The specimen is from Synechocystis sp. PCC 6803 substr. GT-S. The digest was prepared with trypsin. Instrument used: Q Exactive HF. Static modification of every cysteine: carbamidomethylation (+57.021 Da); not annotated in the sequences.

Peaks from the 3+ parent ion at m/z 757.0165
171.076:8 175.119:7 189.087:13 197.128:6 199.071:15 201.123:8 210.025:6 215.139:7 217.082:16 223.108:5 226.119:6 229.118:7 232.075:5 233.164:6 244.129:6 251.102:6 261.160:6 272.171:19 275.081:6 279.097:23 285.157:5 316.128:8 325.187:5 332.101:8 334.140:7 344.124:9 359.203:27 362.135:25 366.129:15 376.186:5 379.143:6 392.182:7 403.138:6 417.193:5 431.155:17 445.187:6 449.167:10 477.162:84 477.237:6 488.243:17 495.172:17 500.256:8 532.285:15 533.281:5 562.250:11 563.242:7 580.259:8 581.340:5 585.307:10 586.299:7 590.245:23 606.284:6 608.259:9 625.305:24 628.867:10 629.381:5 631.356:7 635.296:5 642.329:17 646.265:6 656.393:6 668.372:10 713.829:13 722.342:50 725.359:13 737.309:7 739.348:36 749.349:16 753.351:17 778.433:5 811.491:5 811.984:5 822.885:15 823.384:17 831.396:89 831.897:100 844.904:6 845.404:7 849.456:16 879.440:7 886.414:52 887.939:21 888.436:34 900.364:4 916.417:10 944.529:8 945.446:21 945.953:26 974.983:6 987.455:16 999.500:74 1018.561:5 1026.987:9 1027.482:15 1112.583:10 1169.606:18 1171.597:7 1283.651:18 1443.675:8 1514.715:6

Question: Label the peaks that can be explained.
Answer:
175.119 y1 +R
272.171 y2 +P
359.203 y3 +S
488.243 y4 +E
625.305 y5 +H
739.348 y6 +N
886.414 y7 +F
999.500 y8 +L
500.256 y8^2+
1112.583 y9 +I
1169.606 y10 +G
585.307 y10^2+
1283.651 y11 +N
642.329 y11^2+
1443.675 y12 +C
722.342 y12^2+
1514.715 y13 +A
831.396 y14^2+ +F
887.939 y15^2+ +L
945.446 y16^2+ +D
1026.987 y17^2+ +Y
217.082 b2 +ES
495.172 b4 +YD
608.259 b5 +L
713.829 y12-NH3^2+
749.349 y13-NH3^2+
822.885 y14-NH3^2+
199.071 b2-H2O
362.135 b3-H2O
477.162 b4-H2O
590.245 b5-H2O
737.309 b6-H2O
189.087 a2
580.259 a5
201.123 internal DL-CO
223.108 internal SY-CO
229.118 internal DL
232.075 internal AC
233.164 internal LF-CO
251.102 internal SY
261.160 internal LF
275.081 internal CN
279.097 internal YD
285.157 internal NGI
332.101 internal CNG
366.129 internal SYD
376.186 internal DLF
379.143 internal FAC
392.182 internal YDL
403.138 internal ACNG
445.187 internal CNGI
823.384 y14-NH3^2+ isotope
831.897 y14^2+ isotope
888.436 y15^2+ isotope
945.953 y16^2+ isotope
1027.482 y17^2+ isotope

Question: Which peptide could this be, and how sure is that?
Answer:
- ESYDLFACNGILFNHESPR: firm